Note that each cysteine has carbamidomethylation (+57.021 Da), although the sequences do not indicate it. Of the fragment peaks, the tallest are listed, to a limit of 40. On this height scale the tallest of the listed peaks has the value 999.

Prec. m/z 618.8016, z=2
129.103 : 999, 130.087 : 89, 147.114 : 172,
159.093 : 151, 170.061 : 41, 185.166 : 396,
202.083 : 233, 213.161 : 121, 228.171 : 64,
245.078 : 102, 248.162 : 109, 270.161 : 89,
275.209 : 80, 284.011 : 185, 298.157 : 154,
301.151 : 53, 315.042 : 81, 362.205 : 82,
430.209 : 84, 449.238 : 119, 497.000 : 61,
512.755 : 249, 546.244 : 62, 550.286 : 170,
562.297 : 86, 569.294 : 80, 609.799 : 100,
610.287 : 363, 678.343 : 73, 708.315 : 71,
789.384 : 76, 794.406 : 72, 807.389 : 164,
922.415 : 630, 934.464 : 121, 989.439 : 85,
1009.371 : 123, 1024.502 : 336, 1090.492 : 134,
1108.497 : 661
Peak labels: y1 +K (147.11); y2 +T (248.16); y3 +N (362.21); y4 +S (449.24); y5 +T (550.29); y6 +Q (678.34); y7 +E (807.39); y8 +D (922.42); y9 +W (1108.50); b3 +KWD (430.21); b8 (989.44); b9 +T (1090.49); y1-H2O (129.10); y1-NH3 (130.09); y7-H2O (789.38); y9-NH3++ (546.24); b2-NH3 (298.16); prec-H2O++ (609.80); prec-NH3++ (610.29); int(SN) (202.08); int(DE) (245.08); imm(W) (159.09)
Proposed peptide: KWDEQTSNTK 99%
Mods: none
Molecular formula: C52H81N15O20
Share of listed intensity explained: 68%
Bonds covered: 9 of 9
Protein: U4/U6 small nuclear ribonucleoprotein Prp3 (PRPF3, O43395)
Residues: 603-612
Protein's organism: Homo sapiens
Stretches of unproven order: none

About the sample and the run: This sample is of Homo sapiens origin. Peptide fragmentation: HCD.